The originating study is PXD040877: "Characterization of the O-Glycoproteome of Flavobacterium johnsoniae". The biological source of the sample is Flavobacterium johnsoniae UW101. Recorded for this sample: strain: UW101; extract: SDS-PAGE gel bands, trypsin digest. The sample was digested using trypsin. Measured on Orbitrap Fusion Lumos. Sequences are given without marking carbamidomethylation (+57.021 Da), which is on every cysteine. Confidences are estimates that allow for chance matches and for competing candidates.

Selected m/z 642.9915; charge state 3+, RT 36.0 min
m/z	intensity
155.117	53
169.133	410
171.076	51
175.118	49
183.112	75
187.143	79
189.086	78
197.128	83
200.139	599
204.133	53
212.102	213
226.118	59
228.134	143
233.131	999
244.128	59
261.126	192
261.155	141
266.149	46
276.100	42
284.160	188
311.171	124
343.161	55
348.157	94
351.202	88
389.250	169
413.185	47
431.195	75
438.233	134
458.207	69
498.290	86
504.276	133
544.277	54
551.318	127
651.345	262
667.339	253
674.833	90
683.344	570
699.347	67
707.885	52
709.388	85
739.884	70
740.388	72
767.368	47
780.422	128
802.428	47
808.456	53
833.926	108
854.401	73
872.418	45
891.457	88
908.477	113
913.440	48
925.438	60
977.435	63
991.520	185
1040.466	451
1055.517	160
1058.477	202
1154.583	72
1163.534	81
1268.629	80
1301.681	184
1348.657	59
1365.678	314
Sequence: M[Oxidation]ISTLPNVM[Oxidation]QLYDKNK
Conf.: 0.99
Elemental formula: C83H139N21O27S2
Monoisotopic mass: 1925.9591 Da
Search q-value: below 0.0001
Protein match: beta-N-acetylhexosaminidase (Fjoh_4819, A5FAE4)
Ion assignments:
int(ST-H2O) 171.08
int(ST) 189.09
b2-CH4SO 197.13
int(PN) 212.10
a2 233.13
y2-NH3 244.13
b2 261.13
y2 261.16
int(M[Oxidation]Q) 276.10
b3-CH4SO 284.16
int(PNV) 311.17
b3 348.16
y3 389.25
b4-H2O 431.20
int(PNVM[Oxidation]) 458.21
b5-CH4SO 498.29
y4 504.28
b5-H2O 544.28
y11-CH4SO++ 651.35
y5 667.34
y11-NH3++ 674.83
y11++ 683.34
int(PNVM[Oxidation]QL) 699.35
y12-CH4SO++ 707.89
b7-CH4SO 709.39
y12++ 739.88
y12++ 13C 740.39
y6 780.42
b8-CH4SO 808.46
y7-NH3 891.46
y7 908.48
y8-CH4SO 991.52
y8 1055.52
y9 1154.58
y10 1268.63
y11-CH4SO 1301.68
y11-NH3 1348.66
y11 1365.68